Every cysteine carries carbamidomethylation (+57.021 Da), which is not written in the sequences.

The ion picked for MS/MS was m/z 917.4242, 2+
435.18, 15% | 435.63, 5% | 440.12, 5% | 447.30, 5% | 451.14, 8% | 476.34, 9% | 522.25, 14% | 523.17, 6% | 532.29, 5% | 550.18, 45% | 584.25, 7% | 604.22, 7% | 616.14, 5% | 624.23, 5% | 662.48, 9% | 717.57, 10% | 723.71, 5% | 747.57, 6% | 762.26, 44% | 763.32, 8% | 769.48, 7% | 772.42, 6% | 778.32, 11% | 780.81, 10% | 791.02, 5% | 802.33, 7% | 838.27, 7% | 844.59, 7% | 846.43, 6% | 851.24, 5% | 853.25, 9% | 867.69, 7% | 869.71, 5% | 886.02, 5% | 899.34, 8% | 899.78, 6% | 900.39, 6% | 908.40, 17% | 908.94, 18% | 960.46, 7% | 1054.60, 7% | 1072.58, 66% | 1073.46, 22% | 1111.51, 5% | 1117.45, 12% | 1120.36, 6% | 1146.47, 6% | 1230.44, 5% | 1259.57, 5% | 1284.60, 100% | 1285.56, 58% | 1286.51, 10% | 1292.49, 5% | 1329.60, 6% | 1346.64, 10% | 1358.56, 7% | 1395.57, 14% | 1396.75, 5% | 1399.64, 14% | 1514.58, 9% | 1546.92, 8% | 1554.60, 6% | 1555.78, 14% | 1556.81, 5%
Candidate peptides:
#1 YGVDDPDPEELQTLSR - 0.99
Modified residues: none; Formula: C78H120N20O31; Mass error: -4.9 ppm; Explained intensity: 65%; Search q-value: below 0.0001; Protein's organism: Prymnesium parvum; Stretches of unproven order: Y1-V3, P6-D7, P8-E9, T13-R16
Peak labels:
- 435.18: b4
- 476.34: y4
- 522.25: a5
- 532.29: b5-18
- 550.18: b5
- 604.22: y5
- 717.57: y6
- 762.26: b7
- 763.32: b7 M+1
- 846.43: y7
- 908.40: parent-18^2
- 960.46: a9
- 1054.60: y9-18
- 1072.58: y9
- 1073.46: y9 M+1
- 1117.45: b10
- 1230.44: b11
- 1284.60: y11
- 1285.56: y11 M+1
- 1358.56: b12
- 1399.64: y12
- 1514.58: y13
- 1554.60: b14-18
- 1555.78: b14-17
- 1556.81: b14-17 M+1

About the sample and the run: The sample under study is from Prymnesium parvum. Digestion of the proteins employed trypsin. For these measurements the instrument was Orbitrap Fusion and fragmentation was done by CID. Fragment masses are of low resolution, good to about 0.5 m/z.